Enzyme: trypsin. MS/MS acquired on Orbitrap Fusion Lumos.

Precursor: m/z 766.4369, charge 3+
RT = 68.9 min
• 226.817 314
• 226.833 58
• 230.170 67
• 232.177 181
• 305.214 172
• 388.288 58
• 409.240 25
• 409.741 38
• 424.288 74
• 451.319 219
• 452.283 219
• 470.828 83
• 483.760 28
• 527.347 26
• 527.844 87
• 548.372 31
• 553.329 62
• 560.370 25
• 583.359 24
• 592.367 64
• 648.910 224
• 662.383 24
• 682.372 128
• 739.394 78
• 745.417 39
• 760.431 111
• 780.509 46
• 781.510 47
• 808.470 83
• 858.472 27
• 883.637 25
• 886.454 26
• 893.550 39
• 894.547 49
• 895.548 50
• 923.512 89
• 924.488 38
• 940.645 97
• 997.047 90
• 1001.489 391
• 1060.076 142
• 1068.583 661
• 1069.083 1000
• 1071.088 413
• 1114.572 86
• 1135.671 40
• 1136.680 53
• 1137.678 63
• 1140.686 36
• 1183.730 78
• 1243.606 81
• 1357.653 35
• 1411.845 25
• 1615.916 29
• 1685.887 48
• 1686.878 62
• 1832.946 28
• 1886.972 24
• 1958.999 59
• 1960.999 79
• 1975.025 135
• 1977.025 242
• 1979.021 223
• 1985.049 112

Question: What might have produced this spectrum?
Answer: (+304.21)-FTEGFDIENGK(+304.21)K(+304.21) [0.99]

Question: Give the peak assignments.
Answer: b(6) 1001.49, y(6)²⁺ 648.91, b(1) 452.28, y(1) 451.32, tag ion 305.21, b(3) 682.37, precursor-H2O³⁺ 760.43, y(3) 940.65, y(11)²⁺ 923.51, y(4)²⁺ 527.84, b(7) 1114.57, y(3)²⁺ 470.83, y(9)²⁺ 808.47, b(8) 1243.61, b(4) 739.39, y(5) 1183.73, a(1) 424.29, y(5)²⁺ 592.37, b(2) 553.33, b(9) 1357.65, y(9) 1615.92, a(5) 858.47, b(5) 886.45, y(7) 1411.85, y(5)-H2O²⁺ 583.36

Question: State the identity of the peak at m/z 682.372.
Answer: The signal at m/z 682.372 is annotated b(3): the first 3 residues (FTE), charge 1+.

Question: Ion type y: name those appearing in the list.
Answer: y1, y3, y4, y5, y6, y7, y9 and y11.